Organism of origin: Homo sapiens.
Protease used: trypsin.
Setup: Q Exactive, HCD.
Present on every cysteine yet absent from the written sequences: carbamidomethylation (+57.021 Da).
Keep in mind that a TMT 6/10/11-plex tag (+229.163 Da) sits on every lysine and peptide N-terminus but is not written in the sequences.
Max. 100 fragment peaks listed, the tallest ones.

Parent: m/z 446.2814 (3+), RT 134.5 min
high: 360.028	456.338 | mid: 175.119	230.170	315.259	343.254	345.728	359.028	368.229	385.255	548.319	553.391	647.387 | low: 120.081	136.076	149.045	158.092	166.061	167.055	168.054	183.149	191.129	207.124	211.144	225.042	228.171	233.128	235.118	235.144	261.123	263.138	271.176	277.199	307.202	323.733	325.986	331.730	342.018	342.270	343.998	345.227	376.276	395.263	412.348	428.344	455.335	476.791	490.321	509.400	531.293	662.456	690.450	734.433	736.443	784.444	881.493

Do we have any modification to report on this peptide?
Nope.

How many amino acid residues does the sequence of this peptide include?
Residues: 9.

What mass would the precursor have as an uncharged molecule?
1335.822 Da, i.e. (m/z − 1.00728) × 3.

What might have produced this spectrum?
ILPHVYPIR
Estimated probability: 0.99
Other possibilities: none close

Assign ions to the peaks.
136.08 Y immonium; 158.09 y1-NH3; 175.12 y1; 183.15 LP-CO internal; 207.12 PH-CO internal; 211.14 LP internal; 230.17 intact tag; 233.13 YP-CO internal; 235.12 PH internal; 235.14 VY-CO internal; 261.12 YP internal; 263.14 VY internal; 271.18 y2-NH3; 315.26 a1; 343.25 b1; 345.73 b4++; 368.23 y3-NH3; 385.26 y3; 395.26 b5++; 428.34 a2; 456.34 b2; 476.79 b6++; 531.29 y4-NH3; 548.32 y4; 553.39 b3; 647.39 y5; 662.46 a4; 690.45 b4; 784.44 y6; 881.49 y7

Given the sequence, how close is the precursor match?
Calculated m/z 446.2816 implies an error of -0.5 ppm.

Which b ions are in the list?
b1, b2, b3, b4, b5 and b6.

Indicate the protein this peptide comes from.
Long-chain fatty acid transport protein 1 (SLC27A1, Q6PCB7), residues 412 to 420.